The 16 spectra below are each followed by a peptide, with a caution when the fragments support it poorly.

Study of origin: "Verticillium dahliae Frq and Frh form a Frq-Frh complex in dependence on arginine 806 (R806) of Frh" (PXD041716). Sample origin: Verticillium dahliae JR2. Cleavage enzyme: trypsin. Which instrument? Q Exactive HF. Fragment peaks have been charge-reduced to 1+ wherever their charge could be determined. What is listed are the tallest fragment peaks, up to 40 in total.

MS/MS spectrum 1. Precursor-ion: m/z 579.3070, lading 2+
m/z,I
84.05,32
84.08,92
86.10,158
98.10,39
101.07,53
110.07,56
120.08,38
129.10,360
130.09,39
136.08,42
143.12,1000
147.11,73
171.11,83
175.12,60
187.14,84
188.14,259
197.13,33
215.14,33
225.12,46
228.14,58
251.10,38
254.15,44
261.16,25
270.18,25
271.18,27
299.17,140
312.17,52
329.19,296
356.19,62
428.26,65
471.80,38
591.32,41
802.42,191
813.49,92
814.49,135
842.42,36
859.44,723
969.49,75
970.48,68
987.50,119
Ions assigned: 175.12 y1 +R, 329.19 y3 +PG, 428.26 y4 +V, 591.32 y5 +Y, 802.42 y7 +PN, 859.44 y8 +G, 987.50 y9 +Q, 171.11 b1 +(cam)-I, 299.17 b2 +Q, 356.19 b3 +G, 312.17 y3-17, 842.42 y8-17, 970.48 y9-17, 143.12 a1, 271.18 a2, 197.13 int. VP, 254.15 int. VPG, 84.05 Imm-Q-17, 86.10 Imm-L/I, 101.07 Imm-Q, 136.08 Imm-Y
Best hit: (cam)-IQGPNYVPGR
Probability: 85%
PTMs: carbamidomethylation on the N-terminus | Intensity explained: 67% | Protein: Elongation factor 2 (BJF96_g2398, A0A2J8CTE7)

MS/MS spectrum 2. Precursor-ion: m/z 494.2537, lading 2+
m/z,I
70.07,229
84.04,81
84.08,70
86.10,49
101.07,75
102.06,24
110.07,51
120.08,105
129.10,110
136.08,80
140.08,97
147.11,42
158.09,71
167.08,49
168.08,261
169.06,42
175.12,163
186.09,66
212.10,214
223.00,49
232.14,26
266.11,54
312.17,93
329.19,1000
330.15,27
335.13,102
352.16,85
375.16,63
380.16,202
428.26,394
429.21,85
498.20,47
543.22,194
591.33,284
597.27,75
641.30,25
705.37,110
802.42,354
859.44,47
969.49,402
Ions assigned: 175.12 y1 +R, 232.14 y2 +G, 329.19 y3 +P, 428.26 y4 +V, 591.33 y5 +Y, 705.37 y6 +N, 802.42 y7 +P, 859.44 y8 +G, 186.09 b2 +QG, 312.17 y3-17, 168.08 b2-18, 169.06 b2-17, 266.11 b3-17, 380.16 b4-17, 543.22 b5-17, 641.30 b6-18, 101.07 a1, 158.09 a2, 212.10 int. PN, 375.16 int. PNY, 70.07 Imm-P, 84.04 Imm-Q-17, 136.08 Imm-Y
Best hit: QGPNYVPGR
Probability: 99%
PTMs: none | Intensity explained: 74% | Protein: Elongation factor 2 (BJF96_g2398, A0A2J8CTE7)

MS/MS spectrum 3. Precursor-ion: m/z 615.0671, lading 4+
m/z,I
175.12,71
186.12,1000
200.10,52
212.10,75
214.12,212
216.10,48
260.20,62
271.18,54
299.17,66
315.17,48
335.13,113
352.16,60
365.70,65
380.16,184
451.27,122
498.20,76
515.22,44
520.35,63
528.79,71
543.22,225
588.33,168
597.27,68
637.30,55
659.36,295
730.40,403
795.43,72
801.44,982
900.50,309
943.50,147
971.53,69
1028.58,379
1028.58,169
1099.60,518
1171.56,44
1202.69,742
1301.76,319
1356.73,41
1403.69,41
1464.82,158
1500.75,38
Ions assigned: 175.12 y1 +R, 451.27 y3 +YI, 588.33 y4 +H, 659.36 y5 +A, 730.40 y6 +A, 365.70 y6^2, 801.44 y7 +A, 900.50 y8 +V, 1028.58 y10 +GA, 1099.60 y11 +A, 1356.73 y14 +ASV, 214.12 b2 +(cam)-GV, 315.17 b3 +T, 271.18 y2-17, 186.12 a2, 200.10 int. AGA, 216.10 int. TN, 299.17 int. VAGA
Best hit: (cam)-GVTNSAEKQEASVAGAVAAAHYIR
Probability: 70%

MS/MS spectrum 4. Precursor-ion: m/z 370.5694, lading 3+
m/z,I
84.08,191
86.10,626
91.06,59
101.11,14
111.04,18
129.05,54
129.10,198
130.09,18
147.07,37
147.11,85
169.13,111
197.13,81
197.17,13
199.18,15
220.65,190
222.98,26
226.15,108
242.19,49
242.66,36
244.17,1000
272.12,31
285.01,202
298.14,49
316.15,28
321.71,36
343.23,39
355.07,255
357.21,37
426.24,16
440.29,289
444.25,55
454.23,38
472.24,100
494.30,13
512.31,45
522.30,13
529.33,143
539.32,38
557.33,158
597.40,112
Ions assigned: 147.11 y1 +K, 244.17 y2 +P, 343.23 y3 +V, 440.29 y4 +P, 220.65 y4^2, 242.19 b2 +LK, 357.21 b3 +D, 444.25 b4 +S, 557.33 b5 +L, 129.10 y1-18, 130.09 y1-17, 226.15 y2-18, 426.24 b4-18, 539.32 b5-18, 529.33 a5, 169.13 int. PV-28, 197.13 int. PV, 298.14 int. DSL-18, 316.15 int. DSL, 84.08 Imm-K-17, 86.10 Imm-L/I, 101.11 Imm-K
Best hit: LKDSLLPVPK
Probability: 99%
PTMs: none | Intensity explained: 76%

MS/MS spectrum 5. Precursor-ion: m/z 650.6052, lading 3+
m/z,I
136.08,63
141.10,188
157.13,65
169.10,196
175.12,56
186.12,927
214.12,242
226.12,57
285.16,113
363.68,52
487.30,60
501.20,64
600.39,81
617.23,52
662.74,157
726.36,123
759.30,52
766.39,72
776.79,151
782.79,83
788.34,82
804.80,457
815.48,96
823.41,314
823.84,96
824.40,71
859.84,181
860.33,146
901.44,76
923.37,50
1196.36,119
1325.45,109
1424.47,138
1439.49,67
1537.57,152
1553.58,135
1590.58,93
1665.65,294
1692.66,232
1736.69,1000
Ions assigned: -
Best hit: unidentified

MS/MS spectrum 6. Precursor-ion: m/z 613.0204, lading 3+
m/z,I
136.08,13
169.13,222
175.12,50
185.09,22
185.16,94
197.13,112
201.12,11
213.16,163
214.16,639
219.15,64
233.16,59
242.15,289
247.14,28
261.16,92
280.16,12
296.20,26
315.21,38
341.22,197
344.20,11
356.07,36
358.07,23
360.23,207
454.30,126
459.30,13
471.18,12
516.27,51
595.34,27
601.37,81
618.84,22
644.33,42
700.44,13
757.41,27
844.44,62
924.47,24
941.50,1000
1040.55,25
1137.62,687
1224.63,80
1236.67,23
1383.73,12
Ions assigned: 175.12 y1 +R, 516.27 y4 +GFH, 644.33 y5 +Q, 757.41 y6 +L, 844.44 y7 +S, 941.50 y8 +P, 1137.62 y10 +PV, 1236.67 y11 +V, 618.84 y11^2, 1383.73 y12 +F, 242.15 b2 +(cam)-AI, 341.22 b3 +V, 454.30 b4 +I, 601.37 b5 +F, 700.44 b6 +V, 924.47 y8-17, 214.16 a2, 169.13 int. VP-28, 185.09 int. PS, 185.16 int. IV-28, 197.13 int. VP, 201.12 int. SL, 213.16 int. IV, 219.15 int. FV-28, 233.16 int. IF-28, 247.14 int. FV, 261.16 int. IF, 296.20 int. VPV, 344.20 int. FVP, 360.23 int. VIF, 459.30 int. VIFV
Best hit: (cam)-AIVIFVPVPSLQGFHR
Probability: 70%

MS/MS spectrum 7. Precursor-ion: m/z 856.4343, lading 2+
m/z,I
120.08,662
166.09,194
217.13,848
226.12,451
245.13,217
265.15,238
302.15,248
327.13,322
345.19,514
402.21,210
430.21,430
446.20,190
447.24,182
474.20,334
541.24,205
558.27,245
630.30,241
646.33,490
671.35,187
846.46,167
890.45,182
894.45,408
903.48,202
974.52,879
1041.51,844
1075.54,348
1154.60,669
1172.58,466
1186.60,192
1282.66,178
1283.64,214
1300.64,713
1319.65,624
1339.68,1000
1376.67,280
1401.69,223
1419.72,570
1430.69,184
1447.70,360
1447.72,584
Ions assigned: 166.09 y1 +F, 265.15 y2 +V, 894.45 y7, 1041.51 y8 +F, 1154.60 y9 +L, 1282.66 y10 +Q, 1339.68 y11 +G, 226.12 b3 +AGP, 430.21 b5 +FG, 558.27 b6 +Q, 671.35 b7 +L, 974.52 b9 +FR, 1186.60 b11 +PD, 1300.64 b12 +N, 1447.72 b13 +F, 541.24 b6-17, 1430.69 b13-17, 402.21 a5, 1419.72 a13, 217.13 int. PF-28, 245.13 int. PF, 302.15 int. GPF, 327.13 int. PDN, 474.20 int. PDNF, 120.08 Imm-F
Best hit: AGPFGQLFRPDNFVF
Probability: 99%
PTMs: none | Intensity explained: 70%

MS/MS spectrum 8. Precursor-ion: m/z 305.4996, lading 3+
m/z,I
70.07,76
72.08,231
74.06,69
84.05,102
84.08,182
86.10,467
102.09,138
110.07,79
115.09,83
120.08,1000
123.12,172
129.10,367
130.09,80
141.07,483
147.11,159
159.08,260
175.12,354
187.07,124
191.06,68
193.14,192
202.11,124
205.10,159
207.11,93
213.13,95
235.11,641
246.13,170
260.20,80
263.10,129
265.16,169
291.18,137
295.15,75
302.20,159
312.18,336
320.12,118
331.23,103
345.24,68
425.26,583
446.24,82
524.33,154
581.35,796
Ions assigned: 175.12 y1 +R, 312.18 y2 +H, 425.26 y3 +L, 213.13 y3^2, 524.33 y4 +V, 581.35 y5 +G, 291.18 y5^2, 187.07 b2 +AD, 295.15 y2-17, 159.08 a2, 205.10 int. FG, 235.11 int. DF-28, 263.10 int. DF, 320.12 int. DFG, 72.08 Imm-V, 86.10 Imm-L/I, 110.07 Imm-H, 120.08 Imm-F
Best hit: ADFGVLHR
Probability: 99%
PTMs: none | Intensity explained: 64% | Protein: threonine--tRNA ligase (BJF96_g10017, A0A2J8FLJ8)

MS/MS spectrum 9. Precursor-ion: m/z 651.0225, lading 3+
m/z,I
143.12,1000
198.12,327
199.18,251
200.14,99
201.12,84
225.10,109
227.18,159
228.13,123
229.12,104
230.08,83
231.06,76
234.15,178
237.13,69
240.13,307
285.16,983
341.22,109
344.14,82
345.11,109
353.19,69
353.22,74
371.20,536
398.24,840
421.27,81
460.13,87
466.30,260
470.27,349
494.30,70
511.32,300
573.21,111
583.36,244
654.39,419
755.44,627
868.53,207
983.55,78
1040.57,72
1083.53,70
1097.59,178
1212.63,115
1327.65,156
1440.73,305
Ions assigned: 234.15 y2 +SK, 371.20 y3 +H, 470.27 y4 +V, 583.36 y5 +L, 654.39 y6 +A, 755.44 y7 +T, 868.53 y8 +L, 983.55 y9 +D, 1040.57 y10 +G, 1097.59 y11 +G, 1212.63 y12 +D, 1327.65 y13 +D, 1440.73 y14 +L, 285.16 b2 +(cam)-LN, 398.24 b3 +L, 511.32 b4 +I, 1083.53 b10, 353.19 y3-18, 494.30 b4-17, 143.12 a1, 199.18 int. LI-28, 200.14 int. NL-28, 201.12 int. LD-28, 225.10 int. HS, 227.18 int. LI, 228.13 int. NL, 229.12 int. LD, 230.08 int. DGG, 231.06 int. DD, 237.13 int. VH, 341.22 int. NLI, 344.14 int. LDD, 345.11 int. DDGG
Best hit: (cam)-LNLILDDGGDLTALVHSK
Probability: 70%

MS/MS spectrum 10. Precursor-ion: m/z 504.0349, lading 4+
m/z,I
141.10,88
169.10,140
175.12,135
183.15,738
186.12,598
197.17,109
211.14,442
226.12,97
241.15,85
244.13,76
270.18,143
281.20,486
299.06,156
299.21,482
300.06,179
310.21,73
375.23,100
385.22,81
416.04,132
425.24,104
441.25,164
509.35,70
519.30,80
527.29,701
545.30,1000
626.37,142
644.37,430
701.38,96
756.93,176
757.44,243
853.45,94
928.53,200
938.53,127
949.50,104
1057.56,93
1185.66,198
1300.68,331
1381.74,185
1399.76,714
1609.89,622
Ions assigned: 175.12 y1 +R, 375.23 y3 +IS, 186.12 b2 +GK, 299.21 b3 +L, 509.35 b5 +PI, 519.30 b9^2, 169.10 b2-17, 281.20 b3-18, 141.10 b3-18^2, 310.21 int. PIV, 425.24 int. PIVD
Best hit: GKLPIVDK(cam)EGNLVSMISR
Probability: 15%
Alternatives: GKLPIVDKE(cam)GNLVSMISR (prob. 10%); GKLPIVD(cam)KEGNLVSMISR (prob. 10%)
Localization is not certain.

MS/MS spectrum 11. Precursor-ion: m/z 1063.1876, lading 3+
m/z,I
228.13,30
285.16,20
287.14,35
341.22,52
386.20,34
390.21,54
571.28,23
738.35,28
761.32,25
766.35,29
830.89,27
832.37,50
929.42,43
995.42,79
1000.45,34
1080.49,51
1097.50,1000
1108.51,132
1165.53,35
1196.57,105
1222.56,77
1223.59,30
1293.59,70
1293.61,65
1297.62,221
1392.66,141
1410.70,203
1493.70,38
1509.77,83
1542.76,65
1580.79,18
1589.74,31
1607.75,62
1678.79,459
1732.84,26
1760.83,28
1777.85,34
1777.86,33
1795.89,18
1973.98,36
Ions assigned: 390.21 y3 +SQR, 766.35 y6 +FND, 929.42 y7 +Y, 1000.45 y8 +A, 1097.50 y9 +P, 1196.57 y10 +V, 1297.62 y11 +T, 1410.70 y12 +I, 1509.77 y13 +V, 1795.89 y16 +TNA, 761.32 b6, 832.37 b7 +A, 995.42 b8 +Y, 1108.51 b9 +L, 1165.53 b10 +G, 1222.56 b11 +G, 1293.59 b12 +A, 1392.66 b13 +V, 1493.70 b14 +T, 1607.75 b15 +N, 1678.79 b16 +A, 1777.85 b17 +V, 738.35 b14-18^2, 1589.74 b15-18, 830.89 b16-18^2, 1760.83 b17-17, 1973.98 b19-18, 228.13 int. LGG, 285.16 int. NAV, 287.14 int. TNA, 386.20 int. AVTN
Best hit: (carb)-MRETAEAYLGGAVTNAVITVPAYFNDSQR
Probability: 60%

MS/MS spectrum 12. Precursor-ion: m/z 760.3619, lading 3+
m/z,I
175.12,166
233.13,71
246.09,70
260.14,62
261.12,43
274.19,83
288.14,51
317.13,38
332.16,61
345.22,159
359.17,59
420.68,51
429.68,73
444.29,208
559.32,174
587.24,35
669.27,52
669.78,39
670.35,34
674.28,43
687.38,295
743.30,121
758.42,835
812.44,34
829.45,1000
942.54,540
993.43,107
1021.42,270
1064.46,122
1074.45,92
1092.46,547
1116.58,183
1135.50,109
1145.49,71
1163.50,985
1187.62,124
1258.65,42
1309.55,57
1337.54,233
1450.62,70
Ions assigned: -
Best hit: unassigned

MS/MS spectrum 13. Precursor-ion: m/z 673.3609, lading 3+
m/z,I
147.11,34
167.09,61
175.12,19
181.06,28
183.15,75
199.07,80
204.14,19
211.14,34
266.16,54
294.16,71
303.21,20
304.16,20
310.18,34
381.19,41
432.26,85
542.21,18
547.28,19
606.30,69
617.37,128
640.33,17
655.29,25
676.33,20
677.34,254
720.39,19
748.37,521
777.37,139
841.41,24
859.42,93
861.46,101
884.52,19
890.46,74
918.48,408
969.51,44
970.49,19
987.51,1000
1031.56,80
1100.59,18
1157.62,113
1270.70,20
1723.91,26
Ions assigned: 147.11 y1 +K, 303.21 y2 +R, 432.26 y3 +E, 547.28 y4 +D, 676.33 y5 +E, 777.37 y6 +T, 890.46 y7 +L, 987.51 y8 +P, 1100.59 y9 +I, 1157.62 y10 +G, 1270.70 y11 +I, 294.16 b2 +(cam)-HV, 381.19 b3 +S, 606.30 b6 +PAG, 677.34 b7 +A, 748.37 b8 +A, 861.46 b9 +I, 918.48 b10 +G, 1031.56 b11 +I, 969.51 y8-18, 970.49 y8-17, 167.09 a1, 266.16 a2, 183.15 int. IP-28, 211.14 int. IP
Best hit: (cam)-HVSPAGAAIGIPLTEDERK
Probability: 65%
Alternatives: H(cam)VSPAGAAIGIPLTEDERK (prob. 10%)
Localization is not certain.

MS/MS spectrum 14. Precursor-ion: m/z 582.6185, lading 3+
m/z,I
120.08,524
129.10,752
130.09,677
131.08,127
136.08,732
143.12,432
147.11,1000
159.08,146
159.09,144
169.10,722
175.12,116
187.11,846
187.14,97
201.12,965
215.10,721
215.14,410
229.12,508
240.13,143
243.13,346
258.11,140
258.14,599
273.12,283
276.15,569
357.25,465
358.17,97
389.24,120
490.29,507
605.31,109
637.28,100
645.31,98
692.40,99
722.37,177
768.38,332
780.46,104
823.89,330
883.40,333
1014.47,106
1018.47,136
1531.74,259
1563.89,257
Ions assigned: 147.11 y1 +K, 276.15 y2 +E, 389.24 y3 +L, 490.29 y4 +T, 605.31 y5 +D, 768.38 y6 +Y, 1018.47 y8 +ID(na), 645.31 y11^2 +TGI, 1531.74 y13 +LE, 823.89 y14^2 +D, 215.10 b2 +VD, 129.10 y1-18, 130.09 y1-17, 258.14 y2-18, 187.11 a2, 131.08 int. TG-28, 159.08 int. TG, 187.14 int. TL-28, 201.12 int. DL-28, 215.14 int. TL, 229.12 int. DL, 243.13 int. LE, 136.08 Imm-Y
Best hit: VDLETGIIDYDTLEK + a sodium ion in place of a proton (+21.982 Da) (site open)
Probability: 90%
Protein: Serine hydroxymethyltransferase (BJF96_g4155, A0A2J8F664)

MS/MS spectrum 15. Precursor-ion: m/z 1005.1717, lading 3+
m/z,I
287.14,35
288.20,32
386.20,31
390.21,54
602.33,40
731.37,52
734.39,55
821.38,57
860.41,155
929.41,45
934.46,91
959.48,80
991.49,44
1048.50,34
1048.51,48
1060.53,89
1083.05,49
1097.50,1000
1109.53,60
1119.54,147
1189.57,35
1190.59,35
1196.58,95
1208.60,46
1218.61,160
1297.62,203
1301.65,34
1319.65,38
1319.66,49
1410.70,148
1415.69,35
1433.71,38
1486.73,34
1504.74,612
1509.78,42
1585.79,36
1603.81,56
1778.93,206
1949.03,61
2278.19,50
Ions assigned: 390.21 y3 +SQR, 929.41 y7, 1097.50 y9 +PA, 1196.58 y10 +V, 1297.62 y11 +T, 1410.70 y12 +I, 1509.78 y13 +V, 821.38 b7, 934.46 b8 +L, 991.49 b9 +G, 1048.51 b10 +G, 1119.54 b11 +A, 1218.61 b12 +V, 1319.66 b13 +T, 1433.71 b14 +N, 1504.74 b15 +A, 1603.81 b16 +V, 1301.65 b13-18, 1415.69 b14-18, 1486.73 b15-18, 1585.79 b16-18, 287.14 int. TNA, 386.20 int. AVTN
Best hit: RETAEAYLGGAVTNAVITVPAYFNDSQR
Probability: 99%
PTMs: none | Intensity explained: 73% | Protein: Hsp70-like protein (BJF96_g302, A0A2J8E5I6)

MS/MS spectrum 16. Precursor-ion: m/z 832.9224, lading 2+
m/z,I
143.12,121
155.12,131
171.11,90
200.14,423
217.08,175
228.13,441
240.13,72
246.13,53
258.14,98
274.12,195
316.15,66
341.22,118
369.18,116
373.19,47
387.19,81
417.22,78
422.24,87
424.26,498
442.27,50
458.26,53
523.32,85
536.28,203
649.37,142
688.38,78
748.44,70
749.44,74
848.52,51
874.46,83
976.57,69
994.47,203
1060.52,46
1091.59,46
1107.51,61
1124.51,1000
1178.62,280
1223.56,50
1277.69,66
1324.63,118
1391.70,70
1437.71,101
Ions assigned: 417.22 y3 +NQR, 1124.51 y9, 1324.63 y11 +TV, 1437.71 y12 +I, 228.13 b2 +(cam)-AV, 341.22 b3 +I, 424.26 b4-18, 523.32 b5-18, 200.14 a2
Best hit: (cam)-AVITVPAYFNDNQR
Probability: 35%